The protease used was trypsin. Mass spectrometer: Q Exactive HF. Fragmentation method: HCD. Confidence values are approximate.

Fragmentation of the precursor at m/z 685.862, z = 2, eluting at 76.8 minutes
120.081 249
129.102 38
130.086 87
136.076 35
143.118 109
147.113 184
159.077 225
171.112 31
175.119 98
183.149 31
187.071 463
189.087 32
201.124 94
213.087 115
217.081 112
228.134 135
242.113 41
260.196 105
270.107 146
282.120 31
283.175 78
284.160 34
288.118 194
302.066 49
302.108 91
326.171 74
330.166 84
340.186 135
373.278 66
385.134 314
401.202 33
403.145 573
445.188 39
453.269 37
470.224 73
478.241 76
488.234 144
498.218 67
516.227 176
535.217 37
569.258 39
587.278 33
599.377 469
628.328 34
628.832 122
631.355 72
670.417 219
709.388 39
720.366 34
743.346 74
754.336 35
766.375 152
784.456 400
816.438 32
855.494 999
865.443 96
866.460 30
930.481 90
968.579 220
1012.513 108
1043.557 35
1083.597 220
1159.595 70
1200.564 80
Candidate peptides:
  DATDIANAPELIK, probability 99%
PTMs: none; Formula: C59H99N15O22; Intensity explained: 69%; Bonds covered: 10 of 12; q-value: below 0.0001; Residues whose order the peaks leave open: D1-A2, P9-E10
Fragment annotation:
855.494 → y8
403.145 → b4
599.377 → y5
187.071 → b2
784.456 → y7
385.134 → b4-H2O
159.077 → a2
1083.597 → y10
968.579 → y9
670.417 → y6
288.118 → b3
147.113 → y1
516.227 → b5
270.107 → b3-H2O
488.234 → a5
340.186 → internal PEL
217.081 → internal TD
260.196 → y2
130.086 → y1-NH3
330.166 → internal TDI
498.218 → b5-H2O
373.278 → y3
569.258 → b6-H2O
129.102 → y1-H2O
453.269 → internal PELI
754.336 → b8-H2O
401.202 → internal ATDI
189.087 → internal TD-CO